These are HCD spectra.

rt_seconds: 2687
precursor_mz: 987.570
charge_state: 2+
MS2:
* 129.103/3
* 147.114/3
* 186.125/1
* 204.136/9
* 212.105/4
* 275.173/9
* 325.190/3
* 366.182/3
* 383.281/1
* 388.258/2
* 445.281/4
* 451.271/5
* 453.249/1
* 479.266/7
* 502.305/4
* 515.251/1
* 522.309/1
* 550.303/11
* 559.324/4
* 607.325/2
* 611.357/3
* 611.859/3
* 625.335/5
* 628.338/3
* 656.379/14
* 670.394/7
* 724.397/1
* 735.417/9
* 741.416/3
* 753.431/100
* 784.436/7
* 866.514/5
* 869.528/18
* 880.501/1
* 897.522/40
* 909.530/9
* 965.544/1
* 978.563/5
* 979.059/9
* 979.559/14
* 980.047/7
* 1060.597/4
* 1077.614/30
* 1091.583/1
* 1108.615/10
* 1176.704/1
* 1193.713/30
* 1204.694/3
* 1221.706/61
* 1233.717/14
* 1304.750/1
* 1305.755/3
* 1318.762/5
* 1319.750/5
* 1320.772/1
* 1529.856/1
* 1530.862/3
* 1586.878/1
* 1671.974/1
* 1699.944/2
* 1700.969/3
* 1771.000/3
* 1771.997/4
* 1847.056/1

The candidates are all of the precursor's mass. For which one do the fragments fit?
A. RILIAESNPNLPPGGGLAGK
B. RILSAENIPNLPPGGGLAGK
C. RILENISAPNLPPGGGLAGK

Option B: RILSAENIPNLPPGGGLAGK. b and y ions matched: 21 for A, 23 for B and 21 for C.

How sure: almost certain, 99%
Assignments:
129.103	y1-H2O
147.114	y1
186.125	y2-H2O
204.136	y2
212.105	int PN
275.173	y3
325.190	int NIP
366.182	int PPGGG
383.281	b3
388.258	y4
445.281	y5
453.249	int PGGGLA
479.266	int PPGGGL
502.305	y6
559.324	y7
611.357	b11++
611.859	b11++ 13C
656.379	y8
670.394	b6
753.431	y9
784.436	b7
866.514	y10
869.528	a8
880.501	b8-NH3
897.522	b8
978.563	parent-H2O++
979.059	parent-NH3++
979.559	parent-NH3++ 13C
1060.597	y12-NH3
1077.614	y12
1108.615	b10
1193.713	a11
1221.706	b11
1304.750	y14
1318.762	b12
1529.856	b15
1586.878	b16
1771.000	b18
1771.997	b18 13C